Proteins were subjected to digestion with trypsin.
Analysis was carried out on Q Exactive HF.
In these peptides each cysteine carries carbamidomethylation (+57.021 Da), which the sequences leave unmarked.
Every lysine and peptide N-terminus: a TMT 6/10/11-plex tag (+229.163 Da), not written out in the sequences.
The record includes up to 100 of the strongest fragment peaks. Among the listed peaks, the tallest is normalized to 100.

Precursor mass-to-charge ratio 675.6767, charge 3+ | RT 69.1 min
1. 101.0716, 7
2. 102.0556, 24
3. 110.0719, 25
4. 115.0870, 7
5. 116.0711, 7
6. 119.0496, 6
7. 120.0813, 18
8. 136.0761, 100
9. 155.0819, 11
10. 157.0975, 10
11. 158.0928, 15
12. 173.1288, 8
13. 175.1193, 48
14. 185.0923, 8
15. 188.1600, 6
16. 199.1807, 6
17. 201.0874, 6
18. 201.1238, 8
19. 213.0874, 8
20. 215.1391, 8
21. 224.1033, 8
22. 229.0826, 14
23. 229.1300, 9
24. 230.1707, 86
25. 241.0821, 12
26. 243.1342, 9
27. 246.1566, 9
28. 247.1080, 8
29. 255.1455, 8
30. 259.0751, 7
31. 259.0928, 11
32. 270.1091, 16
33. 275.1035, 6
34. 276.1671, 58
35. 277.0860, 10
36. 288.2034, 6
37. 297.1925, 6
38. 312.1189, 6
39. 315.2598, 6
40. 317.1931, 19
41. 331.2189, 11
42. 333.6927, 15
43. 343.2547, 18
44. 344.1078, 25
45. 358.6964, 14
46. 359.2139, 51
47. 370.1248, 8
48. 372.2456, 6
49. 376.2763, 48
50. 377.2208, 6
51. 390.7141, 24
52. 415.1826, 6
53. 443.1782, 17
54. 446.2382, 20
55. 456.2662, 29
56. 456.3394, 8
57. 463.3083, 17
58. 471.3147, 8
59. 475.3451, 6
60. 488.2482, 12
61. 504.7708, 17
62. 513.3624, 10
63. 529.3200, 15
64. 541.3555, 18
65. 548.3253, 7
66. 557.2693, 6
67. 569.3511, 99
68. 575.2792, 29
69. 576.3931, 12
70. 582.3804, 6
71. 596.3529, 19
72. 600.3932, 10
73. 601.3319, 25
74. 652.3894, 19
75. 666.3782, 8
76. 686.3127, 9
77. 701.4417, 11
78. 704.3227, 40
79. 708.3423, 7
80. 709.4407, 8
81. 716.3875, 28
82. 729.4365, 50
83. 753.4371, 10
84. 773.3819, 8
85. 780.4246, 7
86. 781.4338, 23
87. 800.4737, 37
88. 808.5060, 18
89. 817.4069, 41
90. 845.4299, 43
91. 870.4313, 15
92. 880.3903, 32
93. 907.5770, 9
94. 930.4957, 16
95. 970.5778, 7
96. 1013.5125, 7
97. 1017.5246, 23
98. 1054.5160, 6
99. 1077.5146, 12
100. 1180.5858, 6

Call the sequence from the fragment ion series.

The neutral mass of the precursor (m/z 675.6767, 3+) is 2024.008 Da.

y-ion ladder, read starting at the C-terminus, from H2O plus a proton (19.018):
y1 175.1193: +156.1015 = R
y2 246.1566: +71.0373 = A
y3 317.1931: +71.0365 = A
y4 446.2382: +129.0451 = E
y5 575.2792: +129.0410 = E
y6 704.3227: +129.0435 = E
y7 817.4069: +113.0842 = L/I
y8 930.4957: +113.0888 = L/I
y9 1017.5246: +87.0289 = S
y10 1180.5858: +163.0612 = Y
From the last y ion to the whole peptide (MH+): 844.43 = an unread stretch

Reading the b ions from the N-terminus, with a proton (1.007) as the start:
b1 359.2139: +358.2066 = E with the terminal +229.16
b2 456.2662: +97.0523 = P
b3 569.3511: +113.0849 = L/I
b4 716.3875: +147.0364 = M(+15.99)
b5 845.4299: +129.0424 = E

Calculated mass 2023.998 Da; matched peptide EPLM(ox)EYSLLEEEAAR. The masses do not tell L from I, so that choice is not read from the ladders.

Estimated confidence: 0.99
Fragment annotation:
| m/z | ion |
|---|---|
| 102.06 | E immonium |
| 136.08 | Y immonium |
| 158.09 | y1-NH3 |
| 175.12 | y1 |
| 229.13 | y2-NH3 |
| 230.17 | whole tag |
| 246.16 | y2 |
| 317.19 | y3 |
| 331.22 | a1 |
| 359.21 | b1 |
| 446.24 | y4 |
| 456.27 | b2 |
| 541.36 | a3 |
| 557.27 | y5-H2O |
| 569.35 | b3 |
| 575.28 | y5 |
| 652.39 | b4-CH4SO |
| 686.31 | y6-H2O |
| 704.32 | y6 |
| 716.39 | b4 |
| 781.43 | b5-CH4SO |
| 817.41 | y7 |
| 845.43 | b5 |
| 930.50 | y8 |
| 1017.52 | y9 |
| 1077.51 | b7-H2O |
| 1180.59 | y10 |